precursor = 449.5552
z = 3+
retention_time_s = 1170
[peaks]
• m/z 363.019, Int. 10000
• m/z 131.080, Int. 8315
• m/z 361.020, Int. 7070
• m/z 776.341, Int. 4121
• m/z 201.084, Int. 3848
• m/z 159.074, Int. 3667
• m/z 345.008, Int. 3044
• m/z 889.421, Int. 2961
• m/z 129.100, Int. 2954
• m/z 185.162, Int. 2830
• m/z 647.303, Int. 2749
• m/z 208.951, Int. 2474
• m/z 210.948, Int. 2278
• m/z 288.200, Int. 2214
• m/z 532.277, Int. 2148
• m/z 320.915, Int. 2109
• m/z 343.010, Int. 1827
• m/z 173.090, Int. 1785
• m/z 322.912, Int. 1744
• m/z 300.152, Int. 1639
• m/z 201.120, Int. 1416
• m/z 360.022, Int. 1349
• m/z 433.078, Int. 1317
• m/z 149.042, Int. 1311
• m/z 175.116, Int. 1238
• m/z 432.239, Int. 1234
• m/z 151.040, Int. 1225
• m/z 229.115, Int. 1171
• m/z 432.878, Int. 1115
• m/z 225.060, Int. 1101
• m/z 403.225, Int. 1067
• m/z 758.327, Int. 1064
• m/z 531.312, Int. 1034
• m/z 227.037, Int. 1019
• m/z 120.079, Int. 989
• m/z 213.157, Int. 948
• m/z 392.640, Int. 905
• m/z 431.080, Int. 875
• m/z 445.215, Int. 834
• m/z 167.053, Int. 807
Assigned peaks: 129.100 (y1-H2O) | 131.080 (a2) | 159.074 (b2) | 300.152 (AEV internal) | 445.215 (y8++) | 532.277 (y5) | 647.303 (y6) | 758.327 (y7-H2O) | 776.341 (y7) | 889.421 (y8)
Possible peptides: {"SAAEVIEDGDRGK": "high"}
PTMs: none; Formula: C54H91N17O23; Calculated mass: 1345.6474 Da; Precursor mass error: -2.7 ppm; Matched intensity: 33%; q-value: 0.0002; Neutral mass: 1345.644 Da; Residues whose order the peaks leave open: S1-A2, A3-V5, G9-K13

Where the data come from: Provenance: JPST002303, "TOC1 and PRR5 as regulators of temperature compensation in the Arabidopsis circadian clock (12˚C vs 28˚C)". Derived from Arabidopsis thaliana. Cleavage enzyme: trypsin. Instrument and fragmentation method: Orbitrap Exploris 480, HCD.